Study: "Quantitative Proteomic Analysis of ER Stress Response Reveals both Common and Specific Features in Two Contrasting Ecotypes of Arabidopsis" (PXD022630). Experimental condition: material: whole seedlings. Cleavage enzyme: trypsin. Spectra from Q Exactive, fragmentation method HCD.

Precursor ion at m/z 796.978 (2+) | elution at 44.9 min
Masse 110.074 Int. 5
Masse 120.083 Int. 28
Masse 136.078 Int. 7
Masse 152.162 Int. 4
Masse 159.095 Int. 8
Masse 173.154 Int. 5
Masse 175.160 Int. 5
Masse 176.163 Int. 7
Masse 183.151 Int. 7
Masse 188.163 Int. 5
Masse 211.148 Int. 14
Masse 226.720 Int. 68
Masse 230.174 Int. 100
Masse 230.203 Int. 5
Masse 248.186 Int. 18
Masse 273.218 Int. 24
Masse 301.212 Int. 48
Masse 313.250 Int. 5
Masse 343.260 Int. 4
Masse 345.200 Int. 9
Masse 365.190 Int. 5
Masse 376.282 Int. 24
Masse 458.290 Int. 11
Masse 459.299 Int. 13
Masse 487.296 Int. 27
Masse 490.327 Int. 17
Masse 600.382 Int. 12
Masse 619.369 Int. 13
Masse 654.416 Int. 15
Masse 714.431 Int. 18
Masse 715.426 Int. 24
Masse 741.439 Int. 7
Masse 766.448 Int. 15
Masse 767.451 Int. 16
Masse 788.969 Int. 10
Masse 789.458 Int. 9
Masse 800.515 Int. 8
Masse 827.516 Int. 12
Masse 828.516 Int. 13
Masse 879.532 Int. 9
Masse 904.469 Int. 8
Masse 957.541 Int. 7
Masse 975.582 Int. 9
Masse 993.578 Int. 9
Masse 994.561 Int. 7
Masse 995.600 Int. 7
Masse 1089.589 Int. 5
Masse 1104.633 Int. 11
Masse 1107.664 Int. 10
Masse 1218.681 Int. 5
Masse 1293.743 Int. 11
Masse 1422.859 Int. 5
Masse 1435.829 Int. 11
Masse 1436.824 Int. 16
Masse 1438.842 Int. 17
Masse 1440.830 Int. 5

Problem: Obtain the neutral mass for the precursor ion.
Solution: Multiplying (m/z − 1.00728) by 2 gives a neutral mass of 1591.941 Da.

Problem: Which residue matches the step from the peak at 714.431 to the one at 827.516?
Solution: The gap comes to 113.085. The residue that fits is leucine or isoleucine (L/I), residue mass 113.084.

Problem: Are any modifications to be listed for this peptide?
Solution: Yes. The peptide carries the following: a TMT 6/10/11-plex tag on the N-terminus and a TMT 6/10/11-plex tag on K9.

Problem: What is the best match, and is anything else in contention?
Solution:
1. (+229.16)-AWLNLFENK(+229.16): 99%

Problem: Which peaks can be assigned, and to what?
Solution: imm. F at 120.083; imm. W at 159.095; tag ion at 230.174; a1 at 273.218; b1 at 301.212; y1 at 376.282; a2 at 459.299; b2 at 487.296; y2 at 490.327; b3 at 600.382; y3 at 619.369; b4 at 714.431; y4 at 766.448; b5 at 827.516; y5 at 879.532; b6-NH3 at 957.541; y6-H2O at 975.582; y6 at 993.578

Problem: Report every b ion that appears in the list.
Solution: b1, b2, b3, b4 and b5.